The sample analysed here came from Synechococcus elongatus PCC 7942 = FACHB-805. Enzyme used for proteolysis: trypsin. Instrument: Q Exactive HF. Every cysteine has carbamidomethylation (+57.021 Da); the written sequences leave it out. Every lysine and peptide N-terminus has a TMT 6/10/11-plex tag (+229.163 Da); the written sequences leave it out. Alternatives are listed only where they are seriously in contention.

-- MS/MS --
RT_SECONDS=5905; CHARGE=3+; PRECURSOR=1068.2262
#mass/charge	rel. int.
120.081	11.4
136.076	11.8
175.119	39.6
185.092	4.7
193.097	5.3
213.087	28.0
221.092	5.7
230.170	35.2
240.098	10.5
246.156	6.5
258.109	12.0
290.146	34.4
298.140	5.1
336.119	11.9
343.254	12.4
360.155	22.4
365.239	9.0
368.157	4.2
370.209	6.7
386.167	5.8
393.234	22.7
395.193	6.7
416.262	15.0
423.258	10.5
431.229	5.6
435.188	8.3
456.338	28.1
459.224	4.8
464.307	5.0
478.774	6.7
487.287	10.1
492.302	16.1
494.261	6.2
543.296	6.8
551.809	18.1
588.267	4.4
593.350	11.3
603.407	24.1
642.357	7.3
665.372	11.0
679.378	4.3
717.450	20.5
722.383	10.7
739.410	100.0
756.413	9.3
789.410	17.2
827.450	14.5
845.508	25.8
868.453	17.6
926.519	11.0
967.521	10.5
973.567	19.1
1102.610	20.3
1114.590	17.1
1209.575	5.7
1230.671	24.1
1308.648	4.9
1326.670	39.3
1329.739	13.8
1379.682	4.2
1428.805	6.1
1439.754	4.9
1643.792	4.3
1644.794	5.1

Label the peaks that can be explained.
175.12 y1 | 246.16 y2 | 416.26 y4 | 642.36 y6 | 739.41 y7 | 370.21 y7++ | 868.45 y8 | 967.52 y9 | 1114.59 y10 | 1326.67 y12 | 1439.75 y13 | 343.25 b1 | 456.34 b2 | 603.41 b3 | 717.45 b4 | 845.51 b5 | 973.57 b6 | 1102.61 b7 | 1230.67 b8 | 1329.74 b9 | 1428.81 b10 | 722.38 y7-NH3 | 1308.65 y12-H2O | 185.09 internal PD-CO | 193.10 internal GY-CO | 213.09 internal PD | 221.09 internal GY | 240.10 internal QE-H2O | 258.11 internal QE | 298.14 internal PEA | 336.12 internal GYD | 360.16 internal PDF | 368.16 internal QQE-H2O | 386.17 internal QQE | 395.19 internal PPEA | 435.19 internal VGYD | 459.22 internal PDFV | 494.26 internal PPEAV | 588.27 internal PDFVE | 120.08 immonium F | 136.08 immonium Y | 230.17 tag ion

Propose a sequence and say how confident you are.
LLFNQQEQVVGYDLPDFVEPPEAVAR (confident, 99%)
Probably mixed in: YVTYAVFTGDASILDDR/2 at m/z 1068.04, with 290.15 y2 | 492.30 b2 | 593.35 b3 | 756.41 b4 | 789.41 y7 | 827.45 b5 | 926.52 b6 | 1209.58 y11 | 1379.68 y13 | 1643.79 y15